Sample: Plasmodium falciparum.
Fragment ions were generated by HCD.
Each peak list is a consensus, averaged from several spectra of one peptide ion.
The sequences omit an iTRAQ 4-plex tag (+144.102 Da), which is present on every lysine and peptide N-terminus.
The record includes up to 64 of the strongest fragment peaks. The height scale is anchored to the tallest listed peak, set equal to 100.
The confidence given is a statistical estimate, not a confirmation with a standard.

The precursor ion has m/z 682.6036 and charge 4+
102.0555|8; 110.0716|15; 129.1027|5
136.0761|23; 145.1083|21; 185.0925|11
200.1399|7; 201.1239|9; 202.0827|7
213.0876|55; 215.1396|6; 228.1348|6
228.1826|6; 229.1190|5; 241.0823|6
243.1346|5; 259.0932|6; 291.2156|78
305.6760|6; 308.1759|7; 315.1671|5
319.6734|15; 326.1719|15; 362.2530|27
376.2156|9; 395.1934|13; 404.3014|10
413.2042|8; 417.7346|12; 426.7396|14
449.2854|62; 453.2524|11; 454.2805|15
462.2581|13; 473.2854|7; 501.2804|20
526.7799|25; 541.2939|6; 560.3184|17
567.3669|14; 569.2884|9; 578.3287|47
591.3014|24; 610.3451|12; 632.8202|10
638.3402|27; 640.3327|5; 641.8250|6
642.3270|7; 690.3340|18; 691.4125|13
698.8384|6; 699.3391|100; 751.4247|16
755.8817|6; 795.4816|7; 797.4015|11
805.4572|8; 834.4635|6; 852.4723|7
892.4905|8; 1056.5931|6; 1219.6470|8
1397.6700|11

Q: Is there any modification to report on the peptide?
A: No, none.

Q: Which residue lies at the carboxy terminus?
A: K, lysine.

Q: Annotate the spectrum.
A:
102.0555 → imm. E
110.0716 → imm. H
145.1083 → tag ion
185.0925 → internal-PD-CO
200.1399 → internal-NL-CO
201.1239 → internal-LS
202.0827 → internal-SN
213.0876 → internal-PD
215.1396 → internal-LT
228.1348 → internal-NL
229.1190 → internal-DI
241.0823 → internal-EE-H2O
243.1346 → internal-LE
259.0932 → internal-EE
291.2156 → y1
315.1671 → internal-LSN
319.6734 → b4^2+
326.1719 → internal-DIP
362.2530 → y2
376.2156 → b5^2+
413.2042 → internal-PDLS
417.7346 → b6-H2O^2+
426.7396 → b6^2+
449.2854 → y3
453.2524 → b7-H2O^2+
462.2581 → b7^2+
473.2854 → a3
501.2804 → b3
526.7799 → b8^2+
560.3184 → y4-H2O
578.3287 → y4
591.3014 → b9^2+
610.3451 → a4
632.8202 → b10-H2O^2+
638.3402 → b4
640.3327 → internal-PDLSNL
641.8250 → b10^2+
642.3270 → b10^2+ iso1
690.3340 → b11-H2O^2+
691.4125 → y5
699.3391 → b11^2+
751.4247 → b5
755.8817 → b12^2+
805.4572 → y6
834.4635 → b6-H2O
852.4723 → b6
892.4905 → y7
1397.6700 → b11

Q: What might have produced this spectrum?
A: ENLHLTAEETDIPDLSNLESAK (prob. 0.99)

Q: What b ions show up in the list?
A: b3, b4, b5, b6, b7, b8, b9, b10, b11 and b12.

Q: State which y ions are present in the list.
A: y1, y2, y3, y4, y5, y6 and y7.